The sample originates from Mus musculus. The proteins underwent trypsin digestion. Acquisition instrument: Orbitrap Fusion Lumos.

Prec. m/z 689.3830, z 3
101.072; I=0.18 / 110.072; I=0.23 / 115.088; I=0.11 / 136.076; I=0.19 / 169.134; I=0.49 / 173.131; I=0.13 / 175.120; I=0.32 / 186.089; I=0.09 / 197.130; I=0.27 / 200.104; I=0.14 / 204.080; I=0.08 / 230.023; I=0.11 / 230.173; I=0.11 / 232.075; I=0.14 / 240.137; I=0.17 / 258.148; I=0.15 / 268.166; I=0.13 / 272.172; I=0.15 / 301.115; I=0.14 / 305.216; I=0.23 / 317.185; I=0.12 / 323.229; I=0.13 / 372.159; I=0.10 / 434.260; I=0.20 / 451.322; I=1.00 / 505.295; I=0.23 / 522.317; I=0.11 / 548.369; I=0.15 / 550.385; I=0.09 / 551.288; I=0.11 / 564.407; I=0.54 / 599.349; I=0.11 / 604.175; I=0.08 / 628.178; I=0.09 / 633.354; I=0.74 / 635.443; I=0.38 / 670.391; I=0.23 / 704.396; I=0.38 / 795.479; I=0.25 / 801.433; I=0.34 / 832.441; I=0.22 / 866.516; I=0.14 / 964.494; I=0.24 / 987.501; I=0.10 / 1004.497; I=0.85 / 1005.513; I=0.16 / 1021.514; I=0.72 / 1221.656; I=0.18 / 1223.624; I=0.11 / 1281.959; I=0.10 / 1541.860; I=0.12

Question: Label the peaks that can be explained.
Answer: y1 +K(tmtpro) 451.322; y2 +I 564.407; y3 +A 635.443; y4 +C(cam) 795.479; y5 +A 866.516; b1 +(tmtpro)-E 434.260; b2 +A 505.295; b3 +Q 633.354; b4 +A 704.396; b5 +Q 832.441; b7 +GD 1004.497; int. PV-CO 169.134; int. QG 186.089; int. PV 197.130; int. AQ 200.104; int. AC(cam)-CO 204.080; int. AC(cam) 232.075; int. PVA 268.166; int. QGD 301.115; immonium Q 101.072; whole tag 305.216

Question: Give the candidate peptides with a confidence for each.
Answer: (tmtpro)-EAQAQGDPVAC(cam)AIK(tmtpro) (confidence 99%)

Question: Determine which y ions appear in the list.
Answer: y1, y2, y3, y4 and y5.

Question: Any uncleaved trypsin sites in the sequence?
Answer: None were missed.